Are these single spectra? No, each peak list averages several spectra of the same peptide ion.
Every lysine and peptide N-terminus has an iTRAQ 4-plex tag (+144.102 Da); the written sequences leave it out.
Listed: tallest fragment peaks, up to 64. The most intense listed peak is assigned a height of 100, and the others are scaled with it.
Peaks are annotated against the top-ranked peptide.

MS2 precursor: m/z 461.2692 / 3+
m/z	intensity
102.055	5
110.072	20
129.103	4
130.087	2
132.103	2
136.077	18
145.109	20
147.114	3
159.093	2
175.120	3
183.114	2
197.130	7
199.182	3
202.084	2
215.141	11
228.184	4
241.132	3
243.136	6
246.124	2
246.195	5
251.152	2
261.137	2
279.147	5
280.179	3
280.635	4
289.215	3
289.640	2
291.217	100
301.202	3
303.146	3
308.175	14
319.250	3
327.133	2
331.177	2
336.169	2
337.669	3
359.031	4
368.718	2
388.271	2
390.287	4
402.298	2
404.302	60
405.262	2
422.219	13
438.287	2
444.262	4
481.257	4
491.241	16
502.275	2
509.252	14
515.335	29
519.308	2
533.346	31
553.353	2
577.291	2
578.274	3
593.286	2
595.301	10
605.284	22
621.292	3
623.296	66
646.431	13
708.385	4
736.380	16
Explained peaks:
291.217,y1
404.302,y2
533.346,y3
646.431,y4
308.175,b1
422.219,b2
509.252,b3
623.296,b4
736.380,b5
515.335,y3-H2O
491.241,b3-H2O
605.284,b4-H2O
280.179,a1
481.257,a3
595.301,a4
708.385,a5
202.084,internal-NS
215.141,internal-LE-CO
243.136,internal-LE
102.055,immonium E
136.077,immonium Y
145.109,intact tag
Peptide: YNSNILELK
Match confidence: 99%
Alternatives: none close
Modifications: only the fixed ones
Elemental formula: C57[13C]6H104N14[15N]2O18
Calculated mass: 1380.7857 Da
Explained intensity: 78%

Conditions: Species: Plasmodium falciparum. Fragmentation | HCD.